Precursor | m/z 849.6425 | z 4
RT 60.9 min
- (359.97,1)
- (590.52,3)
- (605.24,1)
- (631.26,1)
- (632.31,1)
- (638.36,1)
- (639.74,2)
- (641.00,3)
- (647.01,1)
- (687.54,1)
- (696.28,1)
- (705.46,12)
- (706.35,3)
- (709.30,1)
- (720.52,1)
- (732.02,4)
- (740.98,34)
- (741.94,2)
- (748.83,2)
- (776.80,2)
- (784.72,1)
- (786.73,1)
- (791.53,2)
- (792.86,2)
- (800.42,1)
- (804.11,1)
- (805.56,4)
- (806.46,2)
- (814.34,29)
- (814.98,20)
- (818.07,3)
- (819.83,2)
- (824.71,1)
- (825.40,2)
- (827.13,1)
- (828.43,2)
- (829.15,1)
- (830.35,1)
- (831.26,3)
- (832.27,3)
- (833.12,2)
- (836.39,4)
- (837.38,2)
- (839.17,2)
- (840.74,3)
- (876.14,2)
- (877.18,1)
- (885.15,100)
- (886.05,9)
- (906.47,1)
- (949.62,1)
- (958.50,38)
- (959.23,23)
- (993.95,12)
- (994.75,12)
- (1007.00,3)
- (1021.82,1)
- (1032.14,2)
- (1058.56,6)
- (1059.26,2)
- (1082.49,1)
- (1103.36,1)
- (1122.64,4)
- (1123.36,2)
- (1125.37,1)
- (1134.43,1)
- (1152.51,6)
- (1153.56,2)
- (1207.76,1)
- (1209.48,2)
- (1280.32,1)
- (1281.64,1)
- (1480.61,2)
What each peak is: y(15)(2+) 792.86; y(16)(2+) 836.39; y(17)(2+) 885.15; y(17)(3+) 590.52; y(18)(2+) 958.50; y(19)(2+) 993.95; y(20)(2+) 1058.56; y(22)(2+) 1122.64; y(29)(3+) 1007.00; b(10) 1152.51; b(13)(2+) 705.46; b(14)(2+) 740.98; b(15)(2+) 814.34; b(10) iso1 1153.56
Peptide candidates:
  YTLPSM[Oxidation]SQDIGAEAFPSGDYEVTGTVTDKDGK, 90%
PTMs: oxidation on M6
Calculated monoisotopic mass: 3394.5399 Da
Mass error: +0.3 ppm
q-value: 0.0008
Observed mass: 3394.541 Da
Stretches of unproven order: Y1-L3, P4-I10, G11-A12, G18-K32

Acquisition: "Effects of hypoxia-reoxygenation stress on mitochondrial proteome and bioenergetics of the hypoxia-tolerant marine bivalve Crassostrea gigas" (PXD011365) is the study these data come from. In terms of species, the sample is from Magallana gigas. Sample conditions: material: gill mitochondria. Enzyme: trypsin. Fragmentation technique: CID. The fragment scans are low resolution (about ±0.5 m/z).